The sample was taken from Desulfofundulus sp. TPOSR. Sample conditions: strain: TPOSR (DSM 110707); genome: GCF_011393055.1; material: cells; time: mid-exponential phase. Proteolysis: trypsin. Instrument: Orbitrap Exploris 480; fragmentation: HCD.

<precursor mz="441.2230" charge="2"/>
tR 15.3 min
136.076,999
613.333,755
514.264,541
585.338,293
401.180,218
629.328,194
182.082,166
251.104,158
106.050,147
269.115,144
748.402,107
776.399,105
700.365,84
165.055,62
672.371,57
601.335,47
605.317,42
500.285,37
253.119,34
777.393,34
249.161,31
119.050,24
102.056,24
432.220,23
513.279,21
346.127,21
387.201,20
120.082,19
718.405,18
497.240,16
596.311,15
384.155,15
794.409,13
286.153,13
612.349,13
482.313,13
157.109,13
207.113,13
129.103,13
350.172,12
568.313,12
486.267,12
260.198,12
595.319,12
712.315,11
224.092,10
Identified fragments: 102.056 -> imm(E) | 136.076 -> imm(Y) | 182.082 -> y1 | 253.119 -> y2 | 286.153 -> b2 | 387.201 -> b3 | 432.220 -> p-H2O^2 | 500.285 -> b4 | 601.335 -> a5 | 629.328 -> b5 | 672.371 -> a6 | 700.365 -> b6
Peptide: RETLEAY
ID confidence: moderate, 80%
Competing matches: something unlisted [very low, 20%]